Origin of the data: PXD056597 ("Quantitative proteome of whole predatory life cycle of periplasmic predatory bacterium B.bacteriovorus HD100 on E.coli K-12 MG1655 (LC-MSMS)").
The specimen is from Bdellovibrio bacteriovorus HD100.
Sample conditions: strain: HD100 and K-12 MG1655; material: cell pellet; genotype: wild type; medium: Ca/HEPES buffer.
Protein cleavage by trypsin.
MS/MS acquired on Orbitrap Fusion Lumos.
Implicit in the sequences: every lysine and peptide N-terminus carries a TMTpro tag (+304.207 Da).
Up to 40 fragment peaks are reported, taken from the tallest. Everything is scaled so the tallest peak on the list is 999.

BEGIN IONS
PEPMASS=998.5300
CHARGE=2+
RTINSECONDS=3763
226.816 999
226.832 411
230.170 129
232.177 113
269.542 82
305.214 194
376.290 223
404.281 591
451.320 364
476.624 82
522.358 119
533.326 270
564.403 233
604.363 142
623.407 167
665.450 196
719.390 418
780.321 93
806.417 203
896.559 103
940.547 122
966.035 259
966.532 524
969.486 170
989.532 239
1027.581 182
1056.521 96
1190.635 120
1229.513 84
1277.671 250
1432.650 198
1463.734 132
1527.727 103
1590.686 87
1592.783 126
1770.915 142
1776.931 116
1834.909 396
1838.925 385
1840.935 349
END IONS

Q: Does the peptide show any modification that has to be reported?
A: No, none.

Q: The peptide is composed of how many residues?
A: Length: 13 residues.

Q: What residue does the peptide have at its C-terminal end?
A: Lysine, symbol K.

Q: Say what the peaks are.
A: 451.320 (y1 +K); 564.403 (y2 +L); 665.450 (y3 +T); 940.547 (y6 +GSM); 1027.581 (y7 +S); 1190.635 (y8 +Y); 1277.671 (y9 +S); 1463.734 (y11 +AD); 1592.783 (y12 +E); 404.281 (b1 +V); 533.326 (b2 +E); 604.363 (b3 +A); 719.390 (b4 +D); 806.417 (b5 +S); 969.486 (b6 +Y); 1056.521 (b7 +S); 1432.650 (b11); 1527.727 (b12-H2O); 376.290 (a1); 989.532 (precursor-H2O++); 305.214 (whole tag)

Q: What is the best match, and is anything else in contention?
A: VEADSYSGSMTLK
Confidence in the match: very strong

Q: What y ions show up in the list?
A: y1, y2, y3, y6, y7, y8, y9, y11 and y12.

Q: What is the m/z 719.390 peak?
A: The ion b4 gives the peak at m/z 719.390; it corresponds to the first 4 residues (VEAD), charge 1+.